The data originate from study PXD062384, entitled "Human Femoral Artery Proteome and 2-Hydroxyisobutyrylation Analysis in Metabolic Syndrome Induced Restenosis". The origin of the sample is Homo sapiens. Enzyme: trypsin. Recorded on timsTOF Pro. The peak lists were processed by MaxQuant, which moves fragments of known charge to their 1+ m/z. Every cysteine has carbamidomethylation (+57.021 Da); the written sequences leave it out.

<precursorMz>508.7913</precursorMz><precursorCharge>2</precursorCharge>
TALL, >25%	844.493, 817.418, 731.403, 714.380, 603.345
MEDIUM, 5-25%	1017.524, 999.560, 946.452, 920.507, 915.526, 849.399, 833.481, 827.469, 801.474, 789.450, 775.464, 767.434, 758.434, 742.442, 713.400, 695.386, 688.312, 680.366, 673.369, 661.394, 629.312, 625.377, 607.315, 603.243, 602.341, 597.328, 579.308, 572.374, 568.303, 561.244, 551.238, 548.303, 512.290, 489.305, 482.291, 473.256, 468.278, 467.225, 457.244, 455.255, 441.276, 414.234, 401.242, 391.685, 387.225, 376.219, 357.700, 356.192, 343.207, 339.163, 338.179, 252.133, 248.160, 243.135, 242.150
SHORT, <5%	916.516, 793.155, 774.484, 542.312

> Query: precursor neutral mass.
The neutral mass is 1015.568 Da, from (m/z − 1.00728) × 2.

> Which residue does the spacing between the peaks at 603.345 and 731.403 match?
The two peaks differ by 128.058; this matches glutamine (Q), residue mass 128.059.

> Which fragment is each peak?
242.15 internal LQ
248.16 y2
356.19 internal LQN
376.22 y3
414.23 b4
457.24 internal NLQT
489.31 y4
603.35 y5
713.40 y6-18
714.38 y6-17
731.40 y6
827.47 y7-17
844.49 y7
915.53 y8

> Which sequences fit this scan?
TALQNLQTK
Confidence in the match: 99%

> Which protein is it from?
Vinculin (VCL, P18206), residues 468 to 476.

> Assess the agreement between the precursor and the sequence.
The theoretical m/z is 508.7904, which gives an error of +1.8 ppm.

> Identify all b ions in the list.
b4.